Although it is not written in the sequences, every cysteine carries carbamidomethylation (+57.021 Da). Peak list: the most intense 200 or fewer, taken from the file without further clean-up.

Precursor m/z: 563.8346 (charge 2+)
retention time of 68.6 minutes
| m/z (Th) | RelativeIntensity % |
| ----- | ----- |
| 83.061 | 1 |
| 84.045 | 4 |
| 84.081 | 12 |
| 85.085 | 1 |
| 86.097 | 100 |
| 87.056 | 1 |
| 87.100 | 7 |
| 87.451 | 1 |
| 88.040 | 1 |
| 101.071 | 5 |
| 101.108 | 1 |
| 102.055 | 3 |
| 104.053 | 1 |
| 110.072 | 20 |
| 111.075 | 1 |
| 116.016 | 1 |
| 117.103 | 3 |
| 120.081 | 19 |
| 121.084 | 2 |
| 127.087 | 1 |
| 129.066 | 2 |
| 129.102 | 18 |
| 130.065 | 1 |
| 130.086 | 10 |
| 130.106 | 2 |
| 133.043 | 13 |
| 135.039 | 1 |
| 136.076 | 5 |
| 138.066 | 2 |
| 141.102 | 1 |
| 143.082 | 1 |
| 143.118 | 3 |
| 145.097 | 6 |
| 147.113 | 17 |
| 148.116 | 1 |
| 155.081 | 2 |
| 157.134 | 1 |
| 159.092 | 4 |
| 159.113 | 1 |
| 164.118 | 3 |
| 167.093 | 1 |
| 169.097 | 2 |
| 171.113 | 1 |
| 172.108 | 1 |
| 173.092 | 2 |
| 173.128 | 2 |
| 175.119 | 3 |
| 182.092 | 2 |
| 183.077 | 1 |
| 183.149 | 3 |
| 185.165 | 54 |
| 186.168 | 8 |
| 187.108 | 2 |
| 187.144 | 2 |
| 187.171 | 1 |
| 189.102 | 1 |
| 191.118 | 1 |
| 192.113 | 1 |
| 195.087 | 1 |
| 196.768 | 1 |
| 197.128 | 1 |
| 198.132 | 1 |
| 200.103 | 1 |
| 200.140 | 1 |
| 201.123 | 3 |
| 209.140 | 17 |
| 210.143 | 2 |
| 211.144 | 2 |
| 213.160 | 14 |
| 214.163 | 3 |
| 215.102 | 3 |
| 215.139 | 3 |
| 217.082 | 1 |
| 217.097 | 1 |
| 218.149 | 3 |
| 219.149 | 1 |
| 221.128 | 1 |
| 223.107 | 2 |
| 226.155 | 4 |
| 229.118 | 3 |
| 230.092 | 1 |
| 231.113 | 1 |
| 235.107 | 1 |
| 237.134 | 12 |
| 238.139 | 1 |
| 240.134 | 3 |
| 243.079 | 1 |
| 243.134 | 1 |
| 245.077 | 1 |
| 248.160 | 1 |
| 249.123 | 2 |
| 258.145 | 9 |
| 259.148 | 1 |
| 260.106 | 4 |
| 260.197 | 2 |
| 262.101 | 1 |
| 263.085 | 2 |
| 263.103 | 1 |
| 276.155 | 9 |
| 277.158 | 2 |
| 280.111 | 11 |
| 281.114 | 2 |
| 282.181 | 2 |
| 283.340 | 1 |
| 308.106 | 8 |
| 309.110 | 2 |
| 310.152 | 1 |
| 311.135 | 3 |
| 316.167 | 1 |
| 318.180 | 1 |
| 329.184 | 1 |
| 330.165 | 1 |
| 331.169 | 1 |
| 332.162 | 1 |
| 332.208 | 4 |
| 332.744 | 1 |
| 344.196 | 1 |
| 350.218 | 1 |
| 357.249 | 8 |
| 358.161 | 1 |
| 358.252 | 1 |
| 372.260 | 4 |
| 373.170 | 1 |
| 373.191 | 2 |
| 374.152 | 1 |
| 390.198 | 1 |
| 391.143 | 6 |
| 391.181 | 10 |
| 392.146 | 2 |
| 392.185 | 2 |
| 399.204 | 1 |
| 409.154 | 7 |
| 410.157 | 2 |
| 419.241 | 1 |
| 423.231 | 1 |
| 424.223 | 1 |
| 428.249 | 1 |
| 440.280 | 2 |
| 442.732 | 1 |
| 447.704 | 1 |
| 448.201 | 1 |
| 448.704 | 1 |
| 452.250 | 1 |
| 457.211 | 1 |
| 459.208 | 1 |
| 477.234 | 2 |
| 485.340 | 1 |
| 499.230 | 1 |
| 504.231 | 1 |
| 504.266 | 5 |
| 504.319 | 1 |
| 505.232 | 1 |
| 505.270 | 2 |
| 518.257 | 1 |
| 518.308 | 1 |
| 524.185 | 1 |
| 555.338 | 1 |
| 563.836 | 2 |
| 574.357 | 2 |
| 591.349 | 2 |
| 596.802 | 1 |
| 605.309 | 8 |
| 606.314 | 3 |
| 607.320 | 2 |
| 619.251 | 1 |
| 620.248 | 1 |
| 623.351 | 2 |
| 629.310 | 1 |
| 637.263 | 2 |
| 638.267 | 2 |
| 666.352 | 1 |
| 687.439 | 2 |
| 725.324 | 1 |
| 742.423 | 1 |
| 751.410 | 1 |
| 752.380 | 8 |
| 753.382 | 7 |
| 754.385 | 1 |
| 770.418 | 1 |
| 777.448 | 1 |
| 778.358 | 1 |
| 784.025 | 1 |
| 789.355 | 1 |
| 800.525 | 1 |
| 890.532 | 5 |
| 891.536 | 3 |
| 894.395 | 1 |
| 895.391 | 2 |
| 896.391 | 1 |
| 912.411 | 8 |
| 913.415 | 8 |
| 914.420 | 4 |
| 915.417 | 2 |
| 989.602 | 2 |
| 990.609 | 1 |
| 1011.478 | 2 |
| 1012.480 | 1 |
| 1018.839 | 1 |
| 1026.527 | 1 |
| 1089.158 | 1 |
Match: HVLSVSFPIK
Reliability: highly likely, 95%
PTMs: none
Elemental formula: C54H87N13O13
Calculated mass: 1125.6546 Da
Share of listed intensity explained: 40%
Bond coverage: 8 of 9
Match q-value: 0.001
Assigned peaks: 147.113: y1, 260.197: y2, 357.249: y3, 504.319: y4, 591.349: y5, 777.448: y7, 890.532: y8, 989.602: y9, 237.134: b2, 350.218: b3, 623.351: b6, 770.418: b7, 129.102: y1-H2O, 130.086: y1-NH3, 332.208: b3-H2O, 419.241: b4-H2O, 518.308: b5-H2O, 209.140: a2, 742.423: a7, 563.836: precursor^2, 332.162: internal SFP, 84.081: imm. K-NH3, 86.097: imm. L/I, 101.108: imm. K, 110.072: imm. H, 120.081: imm. F, 85.085: imm. K-NH3 iso1, 87.100: imm. L/I iso1, 111.075: imm. H iso1, 121.084: imm. F iso1, 130.106: y1-H2O iso1, 148.116: y1 iso1, 210.143: a2 iso1, 238.139: b2 iso1, 358.252: y3 iso1, 891.536: y8 iso1, 990.609: y9 iso1

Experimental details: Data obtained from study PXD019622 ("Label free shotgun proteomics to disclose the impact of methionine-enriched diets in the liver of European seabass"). The sample comes from Dicentrarchus labrax. The sample: material: liver; time: 85 days of feeding. For digestion, trypsin was used. Data acquired on Q Exactive.